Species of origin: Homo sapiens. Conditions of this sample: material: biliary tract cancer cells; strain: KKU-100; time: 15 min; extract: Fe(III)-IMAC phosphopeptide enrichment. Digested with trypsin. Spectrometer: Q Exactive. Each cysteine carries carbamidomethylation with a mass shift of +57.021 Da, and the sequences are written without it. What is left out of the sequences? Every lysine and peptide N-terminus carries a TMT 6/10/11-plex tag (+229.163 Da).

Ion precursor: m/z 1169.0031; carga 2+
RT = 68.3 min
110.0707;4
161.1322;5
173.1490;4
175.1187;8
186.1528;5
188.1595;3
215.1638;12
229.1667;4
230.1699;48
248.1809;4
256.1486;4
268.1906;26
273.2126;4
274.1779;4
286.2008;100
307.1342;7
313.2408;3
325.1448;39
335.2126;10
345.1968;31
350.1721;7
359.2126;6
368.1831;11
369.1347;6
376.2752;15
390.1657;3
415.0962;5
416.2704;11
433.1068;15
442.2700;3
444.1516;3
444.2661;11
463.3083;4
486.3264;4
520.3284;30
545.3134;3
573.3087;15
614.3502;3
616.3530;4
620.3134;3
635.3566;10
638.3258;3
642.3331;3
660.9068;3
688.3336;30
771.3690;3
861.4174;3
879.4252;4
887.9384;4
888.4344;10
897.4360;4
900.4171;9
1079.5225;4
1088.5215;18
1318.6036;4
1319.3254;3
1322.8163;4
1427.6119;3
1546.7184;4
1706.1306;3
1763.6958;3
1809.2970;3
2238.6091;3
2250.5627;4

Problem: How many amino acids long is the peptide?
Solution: It has 16 residues.

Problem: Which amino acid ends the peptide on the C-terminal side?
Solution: Lysine, i.e. K.

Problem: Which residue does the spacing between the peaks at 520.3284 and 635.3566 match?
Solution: A difference of 115.0282 is observed; it matches aspartate (D), residue mass 115.0269.

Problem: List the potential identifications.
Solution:
* DVEDM[Oxidation]ELS[Phospho]DVEDDGSK - 99%

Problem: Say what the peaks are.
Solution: y1 at 376.2752, y2 at 463.3083, y3 at 520.3284, y4 at 635.3566, y6 at 879.4252, b1 at 345.1968, b2 at 444.2661, b3 at 573.3087, b4 at 688.3336, y6-H2O at 861.4174, b5-CH4SO at 771.3690, b6-CH4SO at 900.4171, a2 at 416.2704, a3 at 545.3134, whole tag at 230.1699

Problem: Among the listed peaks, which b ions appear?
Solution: b1, b2, b3 and b4.

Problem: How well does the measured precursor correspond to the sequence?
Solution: The expected m/z is 1169.0083, making the error -4.4 ppm.